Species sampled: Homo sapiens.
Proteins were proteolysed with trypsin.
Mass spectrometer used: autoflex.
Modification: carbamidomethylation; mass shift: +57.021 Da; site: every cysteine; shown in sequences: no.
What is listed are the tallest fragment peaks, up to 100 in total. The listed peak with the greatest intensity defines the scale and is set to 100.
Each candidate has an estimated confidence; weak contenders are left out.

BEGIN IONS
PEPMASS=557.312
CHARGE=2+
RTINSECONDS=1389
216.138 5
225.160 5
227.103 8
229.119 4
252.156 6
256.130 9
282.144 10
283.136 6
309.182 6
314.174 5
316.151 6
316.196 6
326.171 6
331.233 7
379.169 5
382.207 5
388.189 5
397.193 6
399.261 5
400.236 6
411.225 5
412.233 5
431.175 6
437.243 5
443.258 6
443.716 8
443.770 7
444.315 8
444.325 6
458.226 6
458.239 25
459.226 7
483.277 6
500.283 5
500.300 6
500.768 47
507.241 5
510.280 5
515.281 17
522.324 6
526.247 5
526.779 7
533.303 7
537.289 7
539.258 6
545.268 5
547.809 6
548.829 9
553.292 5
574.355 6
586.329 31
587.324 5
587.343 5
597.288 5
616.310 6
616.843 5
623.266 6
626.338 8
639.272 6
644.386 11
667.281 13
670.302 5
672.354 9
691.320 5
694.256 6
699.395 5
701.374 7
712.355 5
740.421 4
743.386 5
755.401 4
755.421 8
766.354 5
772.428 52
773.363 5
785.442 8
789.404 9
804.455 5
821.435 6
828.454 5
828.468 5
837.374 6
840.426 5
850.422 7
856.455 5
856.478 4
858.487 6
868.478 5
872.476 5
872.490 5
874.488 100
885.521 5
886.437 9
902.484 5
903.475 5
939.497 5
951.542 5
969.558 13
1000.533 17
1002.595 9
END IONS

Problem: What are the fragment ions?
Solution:
y4+: 458.239
y5+: 586.329
y7+: 772.428
y8+: 885.521
y8++: 443.258
y9+: 1000.533
y9++: 500.768
b2+: 229.119
b9+: 939.497
y7-NH3+: 755.401
y8-NH3+: 868.478
b4-H2O+: 411.225
int(DLS): 316.151

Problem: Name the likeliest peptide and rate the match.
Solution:
1. IDLSVKPGER, 0.99

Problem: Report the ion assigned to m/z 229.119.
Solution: The ion observed at m/z 229.119 is b2+. It represents the first 2 residues (ID), charge 1+.

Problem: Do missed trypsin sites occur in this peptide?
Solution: Zero missed sites.

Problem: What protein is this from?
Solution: WD repeat- and FYVE domain-containing protein 4 (WDFY4, Q6ZS81), residues 2143 to 2152.

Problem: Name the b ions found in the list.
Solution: b2 and b9.